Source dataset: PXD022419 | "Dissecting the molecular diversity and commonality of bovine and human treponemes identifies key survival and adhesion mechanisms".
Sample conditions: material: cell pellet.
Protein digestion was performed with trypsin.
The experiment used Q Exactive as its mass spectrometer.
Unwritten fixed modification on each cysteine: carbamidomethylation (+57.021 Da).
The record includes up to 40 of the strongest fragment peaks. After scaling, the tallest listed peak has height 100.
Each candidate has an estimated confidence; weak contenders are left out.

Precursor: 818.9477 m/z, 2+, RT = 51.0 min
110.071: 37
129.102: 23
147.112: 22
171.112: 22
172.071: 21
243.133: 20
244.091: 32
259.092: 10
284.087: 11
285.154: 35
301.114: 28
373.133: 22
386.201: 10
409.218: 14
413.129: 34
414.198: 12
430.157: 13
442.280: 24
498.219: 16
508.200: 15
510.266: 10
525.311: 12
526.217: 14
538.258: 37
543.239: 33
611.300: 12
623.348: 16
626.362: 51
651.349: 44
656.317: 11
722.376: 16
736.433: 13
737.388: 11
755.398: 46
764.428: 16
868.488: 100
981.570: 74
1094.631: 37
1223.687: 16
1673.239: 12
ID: IGNEELILETGHLAK
ID confidence: confident, 99%
Mods: none
Molecular formula: C72H121N19O24
Theoretical neutral mass: 1635.8832 Da
Bonds covered: 10 of 14
Order not shown by the fragments: I1-G2, G11-A14
Matched peaks:
  110.071 imm. H
  129.102 y1-H2O+
  147.112 y1+
  171.112 b2+
  172.071 GN internal
  243.133 EL internal
  244.091 NE internal
  259.092 EE internal
  285.154 b3+
  301.114 GNE internal
  373.133 NEE internal
  386.201 a4+
  409.218 TGHL internal
  414.198 b4+
  430.157 GNEE internal
  525.311 y5+
  526.217 b5-NH3+
  543.239 b5+
  626.362 y6+
  656.317 b6+
  737.388 y7-H2O+
  755.398 y7+
  868.488 y8+
  981.570 y9+
  1223.687 y11+